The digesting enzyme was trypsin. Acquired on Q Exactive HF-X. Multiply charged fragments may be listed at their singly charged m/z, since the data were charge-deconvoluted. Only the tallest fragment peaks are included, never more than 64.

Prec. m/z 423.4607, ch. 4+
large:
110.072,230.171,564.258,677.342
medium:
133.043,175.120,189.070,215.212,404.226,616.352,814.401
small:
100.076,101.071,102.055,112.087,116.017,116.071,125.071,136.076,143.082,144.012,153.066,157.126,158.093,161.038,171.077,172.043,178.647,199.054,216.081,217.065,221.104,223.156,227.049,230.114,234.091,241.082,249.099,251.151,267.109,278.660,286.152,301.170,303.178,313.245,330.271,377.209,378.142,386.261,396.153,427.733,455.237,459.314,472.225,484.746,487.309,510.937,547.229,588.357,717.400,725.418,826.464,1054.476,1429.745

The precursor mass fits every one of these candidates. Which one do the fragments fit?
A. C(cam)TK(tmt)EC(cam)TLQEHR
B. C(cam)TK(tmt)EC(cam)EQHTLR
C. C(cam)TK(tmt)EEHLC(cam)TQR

Option C. In terms of matched b and y ions, the counts are 4 for A, 4 for B and 9 for C.

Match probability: 99%
Fragment ions:
* 101.071 = Imm-Q
* 102.055 = Imm-E
* 110.072 = Imm-H
* 112.087 = Imm-R-NH3
* 133.043 = a(1)
* 158.093 = y(1)-NH3
* 175.120 = y(1)
* 223.156 = HL-CO internal
* 230.114 = TQ internal
* 230.171 = intact tag
* 234.091 = a(2)
* 249.099 = EH-H2O internal
* 251.151 = HL internal
* 267.109 = EH internal
* 286.152 = y(2)-NH3
* 301.170 = b(3)-H2O(2+)
* 303.178 = y(2)
* 378.142 = EEH-H2O internal
* 396.153 = EEH internal
* 404.226 = y(3)
* 459.314 = TK(tmt) internal
* 472.225 = y(7)(2+)
* 487.309 = K(tmt)E internal
* 510.937 = y(10)(3+)
* 547.229 = y(4)-NH3
* 564.258 = y(4)
* 588.357 = TK(tmt)E internal
* 616.352 = K(tmt)EE internal
* 677.342 = y(5)
* 717.400 = TK(tmt)EE internal
* 814.401 = y(6)
* 1054.476 = y(8)-H2O
* 1429.745 = y(9)